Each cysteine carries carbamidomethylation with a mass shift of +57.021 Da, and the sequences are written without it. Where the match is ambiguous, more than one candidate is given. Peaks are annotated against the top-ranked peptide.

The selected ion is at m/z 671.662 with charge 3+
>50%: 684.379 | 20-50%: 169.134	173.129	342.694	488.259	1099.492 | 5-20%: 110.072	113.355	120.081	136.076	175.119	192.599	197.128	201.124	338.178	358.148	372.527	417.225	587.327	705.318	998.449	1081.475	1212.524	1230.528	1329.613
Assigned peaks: 175.119 is y1 +R, 417.225 is y4 +GQG, 488.259 is y5 +A, 587.327 is y6 +V, 684.379 is y7 +P, 342.694 is y7 2+, 201.124 is b2 +SL, 998.449 is b9, 1099.492 is b10 +T, 1230.528 is b11 +M, 1329.613 is b12 +V, 1081.475 is b10-H2O, 1212.524 is b11-H2O, 173.129 is a2, 169.134 is internal-VP-CO, 197.128 is internal-VP, 110.072 is immonium H
Peptide call: SLELSDHSETMVPVAGQGR [99%]
Chemical formula: C83H137N25O31S
Calculated monoisotopic mass: 2011.9633 Da
Explained intensity: 84%
Cleavages seen: 9 of 18
Species: Homo sapiens

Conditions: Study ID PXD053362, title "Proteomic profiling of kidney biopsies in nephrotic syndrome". Organism: Homo sapiens. Recorded for this sample: material: laser-microdissected kidney biopsy tissue (FFPE); clinical group: idiopathic nephrotic syndrome. The proteins underwent trypsin digestion. MS2 spectra: HCD, acquired on Orbitrap Exploris 480.